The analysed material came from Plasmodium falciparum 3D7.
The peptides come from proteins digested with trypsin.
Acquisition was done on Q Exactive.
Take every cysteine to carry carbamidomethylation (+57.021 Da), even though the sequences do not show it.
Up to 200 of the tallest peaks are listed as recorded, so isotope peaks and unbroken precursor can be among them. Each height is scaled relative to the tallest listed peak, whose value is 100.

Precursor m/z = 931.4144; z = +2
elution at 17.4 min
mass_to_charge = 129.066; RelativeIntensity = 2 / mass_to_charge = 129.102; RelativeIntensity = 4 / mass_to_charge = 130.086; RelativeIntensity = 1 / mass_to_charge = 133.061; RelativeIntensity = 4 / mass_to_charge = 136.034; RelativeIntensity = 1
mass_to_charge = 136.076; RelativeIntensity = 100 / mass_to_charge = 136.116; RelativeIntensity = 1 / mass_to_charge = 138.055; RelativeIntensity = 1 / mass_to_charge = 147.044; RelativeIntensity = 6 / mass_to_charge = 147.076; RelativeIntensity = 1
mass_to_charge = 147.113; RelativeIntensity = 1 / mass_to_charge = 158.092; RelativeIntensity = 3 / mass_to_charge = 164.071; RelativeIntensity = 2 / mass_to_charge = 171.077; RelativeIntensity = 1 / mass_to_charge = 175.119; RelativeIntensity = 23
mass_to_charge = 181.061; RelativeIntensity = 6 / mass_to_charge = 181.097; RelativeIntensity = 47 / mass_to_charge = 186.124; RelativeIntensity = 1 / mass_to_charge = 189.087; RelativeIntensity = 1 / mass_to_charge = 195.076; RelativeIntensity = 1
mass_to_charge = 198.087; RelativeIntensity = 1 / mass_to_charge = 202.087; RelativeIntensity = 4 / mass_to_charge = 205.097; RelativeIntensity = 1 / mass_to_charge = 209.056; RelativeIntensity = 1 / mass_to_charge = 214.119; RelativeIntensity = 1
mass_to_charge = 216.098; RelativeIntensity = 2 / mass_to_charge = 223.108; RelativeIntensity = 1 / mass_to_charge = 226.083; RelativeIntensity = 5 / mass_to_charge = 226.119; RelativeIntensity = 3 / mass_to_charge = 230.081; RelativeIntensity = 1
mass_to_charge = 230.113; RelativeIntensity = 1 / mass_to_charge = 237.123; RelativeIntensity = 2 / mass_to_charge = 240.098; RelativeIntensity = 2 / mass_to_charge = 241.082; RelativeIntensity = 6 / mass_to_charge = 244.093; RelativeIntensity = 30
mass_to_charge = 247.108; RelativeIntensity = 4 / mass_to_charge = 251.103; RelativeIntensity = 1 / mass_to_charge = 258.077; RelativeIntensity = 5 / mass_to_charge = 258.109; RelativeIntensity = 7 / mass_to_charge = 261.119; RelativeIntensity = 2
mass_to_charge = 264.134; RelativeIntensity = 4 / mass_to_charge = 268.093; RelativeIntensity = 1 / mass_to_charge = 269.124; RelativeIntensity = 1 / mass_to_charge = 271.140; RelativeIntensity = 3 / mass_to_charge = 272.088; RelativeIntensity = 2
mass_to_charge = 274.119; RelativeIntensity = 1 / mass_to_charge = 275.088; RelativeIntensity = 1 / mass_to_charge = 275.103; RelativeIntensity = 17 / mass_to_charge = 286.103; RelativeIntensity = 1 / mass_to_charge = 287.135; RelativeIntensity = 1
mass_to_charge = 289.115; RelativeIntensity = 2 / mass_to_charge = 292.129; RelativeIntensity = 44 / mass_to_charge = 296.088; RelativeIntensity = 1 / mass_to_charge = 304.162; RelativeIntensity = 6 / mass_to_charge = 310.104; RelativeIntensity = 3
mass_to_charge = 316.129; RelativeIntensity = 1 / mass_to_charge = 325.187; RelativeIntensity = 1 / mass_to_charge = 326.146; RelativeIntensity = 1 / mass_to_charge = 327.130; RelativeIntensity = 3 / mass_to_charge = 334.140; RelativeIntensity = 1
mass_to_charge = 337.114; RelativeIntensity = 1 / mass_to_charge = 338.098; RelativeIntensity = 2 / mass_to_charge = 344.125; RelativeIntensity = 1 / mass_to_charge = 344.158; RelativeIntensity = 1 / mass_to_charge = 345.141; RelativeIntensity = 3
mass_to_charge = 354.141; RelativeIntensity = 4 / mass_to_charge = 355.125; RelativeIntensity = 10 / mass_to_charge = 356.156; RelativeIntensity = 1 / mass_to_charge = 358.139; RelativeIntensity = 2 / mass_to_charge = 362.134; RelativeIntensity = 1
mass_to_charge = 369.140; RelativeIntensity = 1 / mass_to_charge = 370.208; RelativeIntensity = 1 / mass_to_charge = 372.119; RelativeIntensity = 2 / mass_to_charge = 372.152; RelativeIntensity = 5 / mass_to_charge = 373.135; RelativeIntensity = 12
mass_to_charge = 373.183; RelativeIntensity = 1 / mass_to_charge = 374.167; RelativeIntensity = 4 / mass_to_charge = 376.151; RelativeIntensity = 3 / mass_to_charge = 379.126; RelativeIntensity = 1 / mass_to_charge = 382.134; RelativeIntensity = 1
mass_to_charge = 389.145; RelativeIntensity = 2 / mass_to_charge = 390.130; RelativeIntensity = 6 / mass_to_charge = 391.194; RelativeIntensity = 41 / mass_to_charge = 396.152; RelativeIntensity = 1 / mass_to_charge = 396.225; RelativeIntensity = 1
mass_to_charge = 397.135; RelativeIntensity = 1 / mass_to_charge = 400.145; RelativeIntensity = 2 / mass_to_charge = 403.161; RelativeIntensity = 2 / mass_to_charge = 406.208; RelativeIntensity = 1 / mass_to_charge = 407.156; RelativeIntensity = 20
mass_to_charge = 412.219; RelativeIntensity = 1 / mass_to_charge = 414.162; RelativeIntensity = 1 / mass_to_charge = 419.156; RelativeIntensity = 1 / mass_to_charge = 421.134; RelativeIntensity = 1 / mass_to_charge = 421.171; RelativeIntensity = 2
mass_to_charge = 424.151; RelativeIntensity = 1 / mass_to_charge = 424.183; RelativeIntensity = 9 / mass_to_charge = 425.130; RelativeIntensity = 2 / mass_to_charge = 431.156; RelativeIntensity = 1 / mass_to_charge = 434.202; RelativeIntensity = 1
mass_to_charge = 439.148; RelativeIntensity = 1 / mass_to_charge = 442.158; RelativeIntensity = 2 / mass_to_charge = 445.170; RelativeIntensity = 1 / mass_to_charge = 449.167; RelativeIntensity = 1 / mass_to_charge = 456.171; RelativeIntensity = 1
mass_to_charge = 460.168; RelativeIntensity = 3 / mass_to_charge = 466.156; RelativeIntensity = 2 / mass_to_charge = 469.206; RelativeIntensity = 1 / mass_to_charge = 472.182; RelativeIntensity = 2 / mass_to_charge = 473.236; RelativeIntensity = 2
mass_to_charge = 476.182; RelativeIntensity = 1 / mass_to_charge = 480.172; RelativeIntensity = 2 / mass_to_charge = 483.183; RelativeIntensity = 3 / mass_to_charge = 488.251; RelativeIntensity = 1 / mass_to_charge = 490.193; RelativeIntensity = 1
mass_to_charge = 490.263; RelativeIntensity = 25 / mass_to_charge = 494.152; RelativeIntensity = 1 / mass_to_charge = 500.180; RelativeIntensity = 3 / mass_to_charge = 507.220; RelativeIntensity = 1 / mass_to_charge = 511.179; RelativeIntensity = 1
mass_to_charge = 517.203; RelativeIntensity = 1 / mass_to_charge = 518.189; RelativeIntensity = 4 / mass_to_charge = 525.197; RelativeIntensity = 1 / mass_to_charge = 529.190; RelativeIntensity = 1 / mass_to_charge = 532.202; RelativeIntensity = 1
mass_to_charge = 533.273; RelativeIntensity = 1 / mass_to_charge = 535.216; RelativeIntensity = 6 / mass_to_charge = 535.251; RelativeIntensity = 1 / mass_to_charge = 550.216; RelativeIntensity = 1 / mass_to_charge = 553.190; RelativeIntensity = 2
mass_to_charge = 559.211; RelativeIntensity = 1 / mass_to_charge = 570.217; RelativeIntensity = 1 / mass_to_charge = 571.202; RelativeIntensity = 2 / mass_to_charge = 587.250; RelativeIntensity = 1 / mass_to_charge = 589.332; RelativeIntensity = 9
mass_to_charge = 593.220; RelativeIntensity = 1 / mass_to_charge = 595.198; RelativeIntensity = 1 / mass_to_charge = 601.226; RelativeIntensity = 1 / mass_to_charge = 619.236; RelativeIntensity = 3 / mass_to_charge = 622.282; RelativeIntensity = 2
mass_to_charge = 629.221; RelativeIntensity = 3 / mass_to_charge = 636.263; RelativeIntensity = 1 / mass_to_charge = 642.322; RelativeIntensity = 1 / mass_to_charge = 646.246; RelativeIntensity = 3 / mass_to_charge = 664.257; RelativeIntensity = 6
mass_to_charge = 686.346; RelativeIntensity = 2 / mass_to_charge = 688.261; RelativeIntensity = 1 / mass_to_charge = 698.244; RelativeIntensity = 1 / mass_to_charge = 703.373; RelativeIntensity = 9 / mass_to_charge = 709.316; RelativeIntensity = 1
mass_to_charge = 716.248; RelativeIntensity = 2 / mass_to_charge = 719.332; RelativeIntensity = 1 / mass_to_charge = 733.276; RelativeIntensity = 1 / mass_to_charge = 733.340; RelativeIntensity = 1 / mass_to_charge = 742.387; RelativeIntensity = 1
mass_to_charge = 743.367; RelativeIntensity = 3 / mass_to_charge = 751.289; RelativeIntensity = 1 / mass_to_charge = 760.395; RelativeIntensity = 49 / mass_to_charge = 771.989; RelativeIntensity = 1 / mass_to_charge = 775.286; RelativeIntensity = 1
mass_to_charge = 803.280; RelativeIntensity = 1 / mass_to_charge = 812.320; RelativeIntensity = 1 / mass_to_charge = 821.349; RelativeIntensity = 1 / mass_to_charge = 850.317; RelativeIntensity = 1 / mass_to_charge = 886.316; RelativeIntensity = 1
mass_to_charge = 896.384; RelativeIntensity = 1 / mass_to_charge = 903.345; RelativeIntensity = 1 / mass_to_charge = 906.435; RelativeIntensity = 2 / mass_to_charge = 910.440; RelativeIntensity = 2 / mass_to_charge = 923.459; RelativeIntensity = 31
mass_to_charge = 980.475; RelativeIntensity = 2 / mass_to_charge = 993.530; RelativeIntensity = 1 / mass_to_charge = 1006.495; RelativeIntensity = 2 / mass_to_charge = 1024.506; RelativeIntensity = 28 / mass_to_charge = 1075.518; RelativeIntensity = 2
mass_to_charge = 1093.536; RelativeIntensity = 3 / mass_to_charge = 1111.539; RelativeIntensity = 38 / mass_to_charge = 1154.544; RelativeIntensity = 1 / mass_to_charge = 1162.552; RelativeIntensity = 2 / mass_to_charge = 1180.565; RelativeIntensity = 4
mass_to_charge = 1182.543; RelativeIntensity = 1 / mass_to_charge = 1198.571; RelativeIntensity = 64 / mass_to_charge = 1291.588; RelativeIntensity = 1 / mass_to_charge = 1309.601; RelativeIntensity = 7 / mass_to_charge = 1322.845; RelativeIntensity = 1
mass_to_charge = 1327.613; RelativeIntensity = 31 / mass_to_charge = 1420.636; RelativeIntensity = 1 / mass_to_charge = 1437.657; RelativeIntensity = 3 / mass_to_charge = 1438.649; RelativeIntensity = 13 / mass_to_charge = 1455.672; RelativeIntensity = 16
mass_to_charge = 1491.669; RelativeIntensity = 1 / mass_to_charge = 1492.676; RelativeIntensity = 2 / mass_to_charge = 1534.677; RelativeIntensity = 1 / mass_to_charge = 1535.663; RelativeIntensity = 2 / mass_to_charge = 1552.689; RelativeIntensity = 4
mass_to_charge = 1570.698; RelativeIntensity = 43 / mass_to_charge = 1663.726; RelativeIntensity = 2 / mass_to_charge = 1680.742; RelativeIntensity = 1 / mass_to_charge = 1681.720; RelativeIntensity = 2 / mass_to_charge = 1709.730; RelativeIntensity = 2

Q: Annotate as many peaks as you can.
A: Y immonium = 136.08 | y11 = 1198.57 | y7 = 760.40 | b2 = 292.13 | y14 = 1570.70 | y3 = 391.19 | y10 = 1111.54 | y8 = 923.46 | y12 = 1327.61 | internal QD = 244.09 | y9 = 1024.51 | y4 = 490.26 | y1 = 175.12 | b3 = 407.16 | b2-17 = 275.10 | y13 = 1455.67 | y13-17 = 1438.65 | internal DQE = 373.14 | internal DQE-18 = 355.13 | y5 = 589.33 | y6 = 703.37 | internal QE = 258.11 | y12-18 = 1309.60 | y2 = 304.16 | b3-17 = 390.13 | b5 = 664.26 | b4 = 535.22 | internal QDQ = 372.15 | y11-18 = 1180.57 | y3-17 = 374.17 | b4-17 = 518.19 | a2 = 264.13 | y14-18 = 1552.69 | internal QES-18 = 327.13 | y13-18 = 1437.66 | internal DQES = 460.17 | internal GNV = 271.14 | y7-17 = 743.37 | internal QES = 345.14 | y10-18 = 1093.54 | y1-17 = 158.09 | b5-18 = 646.25 | y6-17 = 686.35 | y8-17 = 906.44 | internal QD-28 = 216.10 | b3-18 = 389.15 | y4-17 = 473.24 | y15-17 = 1681.72 | internal QE-18 = 240.10 | y9-18 = 1006.50 | y2-17 = 287.14 | internal QE-28 = 230.11 | internal YGNV = 434.20 | internal ST-18 = 171.08 | internal ST = 189.09 | a5 = 636.26 | y15-18 = 1680.74 | b6 = 751.29 | a4 = 507.22 | y13-18^2+ = 719.33 | b6-18 = 733.28 | b4-18 = 517.20 | y7-18 = 742.39 | y3-18 = 373.18 | internal GNVV = 370.21 | b2-18 = 274.12 | internal NV = 214.12 | internal NV-28 = 186.12

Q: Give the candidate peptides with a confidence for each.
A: YQDQESSTYGNVVSER
How sure: 99%

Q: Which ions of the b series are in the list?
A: b2, b3, b4, b5 and b6.